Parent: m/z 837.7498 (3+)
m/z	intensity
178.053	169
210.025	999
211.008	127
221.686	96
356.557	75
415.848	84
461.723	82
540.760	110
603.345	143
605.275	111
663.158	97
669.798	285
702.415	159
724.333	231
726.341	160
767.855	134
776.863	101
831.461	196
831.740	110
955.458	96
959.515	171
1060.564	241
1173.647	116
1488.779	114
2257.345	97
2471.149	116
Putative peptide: N[Deamidated]TVRDHPTTGEELTQEVVDTIR
Est. probability: 0.95
Formula: C104H171N31O41
Precursor mass error: +1.1 ppm
Intensity explained: 53%
Precursor neutral mass: 2510.228 Da
Assigned peaks:
ion	m/z
b8(2+)	461.723
b10(2+)	540.760
y5	603.345
b11(2+)	605.275
b12(2+)	669.798
y6	702.415
b6	724.333
b13(2+)	726.341
b14-H2O(2+)	767.855
b14(2+)	776.863
y7	831.461
prec-H2O(3+)	831.740
y8	959.515
y9	1060.564
y10	1173.647

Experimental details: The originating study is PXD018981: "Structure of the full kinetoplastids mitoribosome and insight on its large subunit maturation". Organisms in this study: Leishmania tarentolae and Trypanosoma cruzi cruzi. Proteins precipitated in cold ammonium acetate/methanol, digested with trypsin, analysed by nanoLC-MS/MS on a Q Exactive Plus with EASY-nanoLC 1000, label-free. The proteins underwent trypsin digestion.